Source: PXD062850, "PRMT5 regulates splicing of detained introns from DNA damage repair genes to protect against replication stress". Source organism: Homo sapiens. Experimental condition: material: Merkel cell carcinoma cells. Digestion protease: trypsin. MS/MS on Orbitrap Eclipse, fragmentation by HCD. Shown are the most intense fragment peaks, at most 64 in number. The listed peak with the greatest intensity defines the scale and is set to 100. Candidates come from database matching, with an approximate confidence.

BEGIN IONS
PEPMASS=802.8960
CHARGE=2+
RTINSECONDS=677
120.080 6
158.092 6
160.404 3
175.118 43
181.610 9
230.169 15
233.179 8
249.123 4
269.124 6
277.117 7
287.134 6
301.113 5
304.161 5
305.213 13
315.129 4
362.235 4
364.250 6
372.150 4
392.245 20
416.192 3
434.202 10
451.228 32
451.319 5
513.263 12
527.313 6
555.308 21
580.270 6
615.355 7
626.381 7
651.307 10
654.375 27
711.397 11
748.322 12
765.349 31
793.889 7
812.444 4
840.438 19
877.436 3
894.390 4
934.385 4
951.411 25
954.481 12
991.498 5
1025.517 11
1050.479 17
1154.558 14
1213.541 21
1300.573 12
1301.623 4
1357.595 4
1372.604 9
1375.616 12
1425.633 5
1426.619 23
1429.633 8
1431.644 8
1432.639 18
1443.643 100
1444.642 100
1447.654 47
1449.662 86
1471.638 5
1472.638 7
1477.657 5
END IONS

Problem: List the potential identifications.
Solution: {"(+304.21)-SYVGENAEFER": "very strong, 99%"}

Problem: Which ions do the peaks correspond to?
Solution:
175.12,y1
304.16,y2
451.23,y3
580.27,y4
651.31,y5
765.35,y6
894.39,y7
951.41,y8
1050.48,y9
1213.54,y10
392.25,b1
555.31,b2
654.38,b3
711.40,b4
840.44,b5
954.48,b6
1025.52,b7
1154.56,b8
1301.62,b9
158.09,y1-NH3
287.13,y2-NH3
434.20,y3-NH3
748.32,y6-NH3
934.39,y8-NH3
364.25,a1
527.31,a2
626.38,a3
812.44,a5
793.89,precursor-H2O++
249.12,EF-CO internal
277.12,EF internal
301.11,GEN internal
315.13,ENA internal
372.15,GENA internal
120.08,imm F
305.21,cleaved tag

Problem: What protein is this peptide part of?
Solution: Succinyl-CoA:3-ketoacid coenzyme A transferase 1, mitochondrial (OXCT1, P55809), residues 114 to 124.